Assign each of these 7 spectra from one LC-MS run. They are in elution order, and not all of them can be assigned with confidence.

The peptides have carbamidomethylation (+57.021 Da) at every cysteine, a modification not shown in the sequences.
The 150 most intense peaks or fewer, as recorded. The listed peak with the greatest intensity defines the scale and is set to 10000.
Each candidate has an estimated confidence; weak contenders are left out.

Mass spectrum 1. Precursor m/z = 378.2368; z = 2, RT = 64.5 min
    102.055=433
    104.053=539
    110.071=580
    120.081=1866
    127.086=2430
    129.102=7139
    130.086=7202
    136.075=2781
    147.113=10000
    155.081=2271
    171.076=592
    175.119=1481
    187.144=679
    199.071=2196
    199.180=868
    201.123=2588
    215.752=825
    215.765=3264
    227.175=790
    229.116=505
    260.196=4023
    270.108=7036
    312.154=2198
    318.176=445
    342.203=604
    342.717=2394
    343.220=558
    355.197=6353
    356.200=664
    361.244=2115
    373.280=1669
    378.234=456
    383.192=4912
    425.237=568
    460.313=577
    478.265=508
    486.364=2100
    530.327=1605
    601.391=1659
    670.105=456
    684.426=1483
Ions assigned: none made
Candidate peptides: not identified

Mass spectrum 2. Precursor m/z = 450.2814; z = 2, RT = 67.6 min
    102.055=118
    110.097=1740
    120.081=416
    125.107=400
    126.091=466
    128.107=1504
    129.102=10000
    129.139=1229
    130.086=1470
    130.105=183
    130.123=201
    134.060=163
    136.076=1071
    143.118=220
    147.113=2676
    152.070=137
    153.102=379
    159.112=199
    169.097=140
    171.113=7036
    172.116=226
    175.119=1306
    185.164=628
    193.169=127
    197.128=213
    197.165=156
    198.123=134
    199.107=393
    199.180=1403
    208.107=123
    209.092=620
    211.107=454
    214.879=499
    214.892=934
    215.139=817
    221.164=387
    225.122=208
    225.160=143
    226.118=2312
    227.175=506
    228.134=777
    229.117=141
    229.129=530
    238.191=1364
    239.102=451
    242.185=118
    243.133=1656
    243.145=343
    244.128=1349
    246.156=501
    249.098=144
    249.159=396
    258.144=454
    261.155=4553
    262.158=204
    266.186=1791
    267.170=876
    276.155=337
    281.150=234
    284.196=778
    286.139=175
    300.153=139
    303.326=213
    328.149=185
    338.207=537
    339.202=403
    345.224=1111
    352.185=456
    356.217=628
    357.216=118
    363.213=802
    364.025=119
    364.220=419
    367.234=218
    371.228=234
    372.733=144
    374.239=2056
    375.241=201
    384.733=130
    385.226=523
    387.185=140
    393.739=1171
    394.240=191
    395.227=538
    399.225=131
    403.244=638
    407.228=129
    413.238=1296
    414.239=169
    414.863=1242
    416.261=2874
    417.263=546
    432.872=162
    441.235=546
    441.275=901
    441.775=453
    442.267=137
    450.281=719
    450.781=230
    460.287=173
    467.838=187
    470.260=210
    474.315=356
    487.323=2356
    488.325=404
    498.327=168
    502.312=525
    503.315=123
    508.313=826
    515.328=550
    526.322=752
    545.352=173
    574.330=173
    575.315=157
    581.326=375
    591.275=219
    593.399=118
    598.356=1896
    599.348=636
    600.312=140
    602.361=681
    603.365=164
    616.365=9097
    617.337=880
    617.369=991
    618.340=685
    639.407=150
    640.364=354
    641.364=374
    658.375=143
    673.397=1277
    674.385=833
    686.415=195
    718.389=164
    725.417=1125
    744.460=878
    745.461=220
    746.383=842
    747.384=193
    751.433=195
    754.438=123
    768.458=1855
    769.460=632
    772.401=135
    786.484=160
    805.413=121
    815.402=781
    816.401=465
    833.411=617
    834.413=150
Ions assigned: 147.113: y1 | 261.155: y2 | 374.239: y3 | 487.323: y4 | 616.365: y5 | 744.460: y6 | 372.733: y6^2 | 284.196: b2 | 413.238: b3 | 526.322: b4 | 639.407: b5 | 129.102: y1-H2O | 130.086: y1-NH3 | 243.145: y2-H2O | 244.128: y2-NH3 | 357.216: y3-NH3 | 598.356: y5-H2O | 266.186: b2-H2O | 267.170: b2-NH3 | 395.227: b3-H2O | 508.313: b4-H2O | 128.107: a1 | 498.327: a4 | 441.275: precursor-H2O^2 | 450.281: precursor^2 | 338.207: internal ELL-H2O | 356.217: internal ELL | 371.228: internal KEL | 470.260: internal ELLN | 102.055: immonium E | 130.105: y1-H2O+i | 262.158: y2+i | 375.241: y3+i | 414.239: b3+i | 441.775: precursor-H2O^2+i | 450.781: precursor^2+i | 488.325: y4+i | 617.369: y5+i | 745.461: y6+i
Candidate peptides:
* [Acetyl]-LKELLNK (prob. 60%)
* [Acetyl]-IKEIINK (prob. 20%)
* [Acetyl]-LKEIINK (prob. 5%)
Leucine and isoleucine cannot be told apart here.

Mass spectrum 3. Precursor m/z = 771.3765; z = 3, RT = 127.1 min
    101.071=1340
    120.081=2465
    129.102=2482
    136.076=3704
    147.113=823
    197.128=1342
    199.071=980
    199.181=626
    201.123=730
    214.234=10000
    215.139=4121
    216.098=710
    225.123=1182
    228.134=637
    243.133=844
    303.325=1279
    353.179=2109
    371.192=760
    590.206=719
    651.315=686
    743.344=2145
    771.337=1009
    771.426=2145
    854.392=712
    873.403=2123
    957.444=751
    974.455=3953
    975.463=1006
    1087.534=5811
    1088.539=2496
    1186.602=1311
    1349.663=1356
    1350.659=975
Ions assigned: 147.113: y1 | 873.403: y9 | 974.455: y10 | 1087.534: y11 | 1186.602: y12 | 1349.663: y13 | 243.133: b2 | 371.192: b3 | 129.102: y1-H2O | 201.123: y2-NH3 | 225.123: b2-H2O | 353.179: b3-H2O | 215.139: a2 | 216.098: internal QS | 101.071: immonium Q | 120.081: immonium F | 136.076: immonium Y | 975.463: y10+i | 1088.539: y11+i | 1350.659: y13+i
Candidate peptides:
* ELQSEFDIYVITSDTHGSAAK with an M+1 precursor (prob. 90%)
Formula: C101H155N25O37
Share of listed intensity explained: 64%
Cleavages seen: 8 of 20

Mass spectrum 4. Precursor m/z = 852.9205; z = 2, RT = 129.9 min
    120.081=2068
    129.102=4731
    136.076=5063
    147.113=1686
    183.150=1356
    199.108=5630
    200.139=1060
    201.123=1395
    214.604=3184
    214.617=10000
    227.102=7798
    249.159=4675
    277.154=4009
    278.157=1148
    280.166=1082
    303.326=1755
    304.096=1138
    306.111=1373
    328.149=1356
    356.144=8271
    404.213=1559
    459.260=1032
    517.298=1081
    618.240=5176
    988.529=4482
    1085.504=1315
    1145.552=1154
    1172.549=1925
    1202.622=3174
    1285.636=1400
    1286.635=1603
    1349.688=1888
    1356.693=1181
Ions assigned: 147.113: y1 | 404.213: y3 | 517.298: y4 | 988.529: y8 | 1202.622: y10 | 1349.688: y11 | 227.102: b2 | 356.144: b3 | 618.240: b5 | 129.102: y1-H2O | 199.108: a2 | 328.149: a3 | 201.123: internal VT | 120.081: immonium F
Candidate peptides:
* [Delta:H(2)C(2)]-EAEFDVTLQEIQEK (prob. 90%)
Share of listed intensity explained: 53%
Cleavages seen: 8 of 13

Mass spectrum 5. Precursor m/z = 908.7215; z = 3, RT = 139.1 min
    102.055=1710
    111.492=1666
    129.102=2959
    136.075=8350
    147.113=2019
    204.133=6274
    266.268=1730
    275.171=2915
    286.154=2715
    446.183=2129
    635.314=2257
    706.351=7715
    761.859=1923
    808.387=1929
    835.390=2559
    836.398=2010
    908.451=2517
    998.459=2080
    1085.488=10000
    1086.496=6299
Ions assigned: 147.113: y1 | 204.133: y2 | 275.171: y3 | 635.314: y6 | 706.351: y7 | 835.390: y8 | 998.459: y9 | 1085.488: y10 | 286.154: b2 | 446.183: b3 | 129.102: y1-H2O | 102.055: immonium E | 136.075: immonium Y | 836.398: y8+i | 1086.496: y10+i
Candidate peptides:
* VWCFCGDGDLEEGISYEACSLAGK with an M+1 precursor (prob. 90%)
Formula: C116H171N29O41S3
Share of listed intensity explained: 86%
Cleavages seen: 10 of 23

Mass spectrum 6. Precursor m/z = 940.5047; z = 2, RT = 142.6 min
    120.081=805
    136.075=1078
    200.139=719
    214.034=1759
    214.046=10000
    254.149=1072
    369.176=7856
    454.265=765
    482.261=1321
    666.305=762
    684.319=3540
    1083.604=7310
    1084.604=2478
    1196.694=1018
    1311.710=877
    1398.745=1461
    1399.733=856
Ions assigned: 1083.604: y9 | 1196.694: y10 | 1311.710: y11 | 1398.745: y12 | 254.149: b2 | 369.176: b3 | 482.261: b4 | 684.319: b6 | 666.305: b6-H2O | 454.265: a4 | 1084.604: y9+i
Candidate peptides:
* [Delta:H(2)C(2)]-INDLSDLPEIELNQIK (prob. 40%)

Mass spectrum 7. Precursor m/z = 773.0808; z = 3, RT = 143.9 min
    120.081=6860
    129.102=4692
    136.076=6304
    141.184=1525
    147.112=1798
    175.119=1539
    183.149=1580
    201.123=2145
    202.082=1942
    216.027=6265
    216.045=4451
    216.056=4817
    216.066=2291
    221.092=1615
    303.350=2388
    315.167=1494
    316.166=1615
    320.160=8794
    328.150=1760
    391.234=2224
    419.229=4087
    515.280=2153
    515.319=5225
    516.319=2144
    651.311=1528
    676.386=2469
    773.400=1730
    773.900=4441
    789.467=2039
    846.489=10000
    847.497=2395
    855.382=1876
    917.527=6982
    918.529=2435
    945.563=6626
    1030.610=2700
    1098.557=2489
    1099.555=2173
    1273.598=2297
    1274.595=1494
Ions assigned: none made
Candidate peptides: unidentified

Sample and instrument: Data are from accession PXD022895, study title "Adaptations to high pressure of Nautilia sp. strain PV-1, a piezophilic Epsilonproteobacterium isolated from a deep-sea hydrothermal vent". The sample was obtained from Nautilia sp. PV-1. Experimental condition: strain: PV-1; material: cells; genome: NZ_CP026530. Digestion: trypsin. Instrument | Q Exactive HF.